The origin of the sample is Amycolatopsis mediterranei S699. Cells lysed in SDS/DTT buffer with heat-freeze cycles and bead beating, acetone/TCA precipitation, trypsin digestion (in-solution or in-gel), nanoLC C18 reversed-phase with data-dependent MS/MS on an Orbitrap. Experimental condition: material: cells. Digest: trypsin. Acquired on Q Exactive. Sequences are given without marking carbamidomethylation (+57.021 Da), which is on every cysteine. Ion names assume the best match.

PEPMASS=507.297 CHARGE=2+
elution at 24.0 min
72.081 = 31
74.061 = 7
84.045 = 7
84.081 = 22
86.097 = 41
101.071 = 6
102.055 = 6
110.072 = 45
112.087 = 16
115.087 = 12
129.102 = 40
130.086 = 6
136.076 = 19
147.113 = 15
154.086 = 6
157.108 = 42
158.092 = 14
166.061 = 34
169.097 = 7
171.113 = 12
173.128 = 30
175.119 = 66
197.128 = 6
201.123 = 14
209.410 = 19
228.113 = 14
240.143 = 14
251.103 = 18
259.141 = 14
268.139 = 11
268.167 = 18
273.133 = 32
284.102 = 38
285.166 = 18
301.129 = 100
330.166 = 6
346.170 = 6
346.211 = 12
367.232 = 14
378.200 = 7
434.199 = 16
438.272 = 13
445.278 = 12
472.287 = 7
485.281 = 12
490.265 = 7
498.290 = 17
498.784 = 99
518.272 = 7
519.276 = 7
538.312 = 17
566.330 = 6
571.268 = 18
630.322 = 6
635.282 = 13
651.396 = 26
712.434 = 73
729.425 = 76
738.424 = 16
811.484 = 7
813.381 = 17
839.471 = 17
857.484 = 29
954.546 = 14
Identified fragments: 498.784 [prec-NH3²⁺]; 729.425 [y7]; 175.119 [y1]; 157.108 [y1-H2O]; 86.097 [immonium L/I]; 72.081 [immonium V]; 857.484 [y8]; 651.396 [b6]; 285.166 [b2]; 498.290 [prec-H2O²⁺]; 538.312 [b5]; 839.471 [b8]; 112.087 [immonium R-NH3]; 738.424 [b7]; 367.232 [internal PGVI]; 158.092 [y1-NH3]; 259.141 [y2-NH3]; 268.139 [b2-NH3]; 811.484 [a8]; 74.061 [immonium T]; 84.045 [immonium Q-NH3]; 346.170 [y3-NH3]; 101.071 [immonium Q]
Possible identities:
* RQPGVISTR: confident, 99%
PTMs: none | Formula: C42H76N16O13 | Theoretical neutral mass: 1012.5778 Da | Matched intensity: 43% | Backbone bonds with an ion: 6 of 8 | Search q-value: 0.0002 | Protein: Peptide methionine sulfoxide reductase MsrA (msrA, A0A9R0P1N0) | Protein positions: 24-32 | Order taken from the database: P3-V5